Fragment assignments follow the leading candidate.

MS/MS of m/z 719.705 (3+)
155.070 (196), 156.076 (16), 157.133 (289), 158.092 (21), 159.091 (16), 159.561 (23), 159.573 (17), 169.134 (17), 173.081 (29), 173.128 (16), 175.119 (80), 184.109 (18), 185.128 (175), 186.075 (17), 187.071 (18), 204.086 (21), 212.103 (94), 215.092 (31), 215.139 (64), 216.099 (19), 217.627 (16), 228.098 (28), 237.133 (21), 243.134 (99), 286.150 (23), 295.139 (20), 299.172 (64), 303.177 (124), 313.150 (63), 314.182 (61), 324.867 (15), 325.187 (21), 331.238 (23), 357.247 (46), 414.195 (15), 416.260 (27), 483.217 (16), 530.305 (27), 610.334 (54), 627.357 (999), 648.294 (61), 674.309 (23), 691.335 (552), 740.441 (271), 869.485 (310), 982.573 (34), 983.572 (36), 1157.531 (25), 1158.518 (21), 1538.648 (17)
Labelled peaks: 157.133: a2 | 158.092: y1-NH3 | 175.119: y1 | 184.109: int NP-CO | 185.128: b2 | 212.103: int NP | 215.139: int TL | 216.099: int SQ | 243.134: int LE | 286.150: y3-NH3 | 295.139: int PSQ-H2O | 299.172: b3 | 303.177: y3 | 313.150: int PSQ | 314.182: y6^2 | 325.187: int LNP | 414.195: int PSQT | 416.260: y4 | 530.305: y5 | 610.334: y6-NH3 | 627.357: y6 | 740.441: y7 | 869.485: y8 | 982.573: y9 | 983.572: y9 isotope | 1157.531: b12-H2O | 1158.518: b12-NH3
Candidate sequences:
  ALNPSQTSMSGTLELPNIGAR [confident]
Mods: none
Chemical formula: C90H153N27O32S
Monoisotopic mass: 2156.0896 Da
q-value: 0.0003
Protein match: Sialic acid-binding Ig-like lectin 14 (SIGLEC14, Q08ET2)
Residues: 292-312
Protein's organism: Homo sapiens
Measured neutral mass: 2156.093 Da

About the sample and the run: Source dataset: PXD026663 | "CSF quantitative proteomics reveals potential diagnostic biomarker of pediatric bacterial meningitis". The sample material stems from Homo sapiens. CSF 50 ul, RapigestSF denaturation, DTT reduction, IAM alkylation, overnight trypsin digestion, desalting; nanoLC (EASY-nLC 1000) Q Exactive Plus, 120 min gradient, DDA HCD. Conditions of this sample: material: cerebrospinal fluid. Digestion was done with trypsin. Processing: isotope clusters collapsed and converted to charge 1; other peaks left as measured.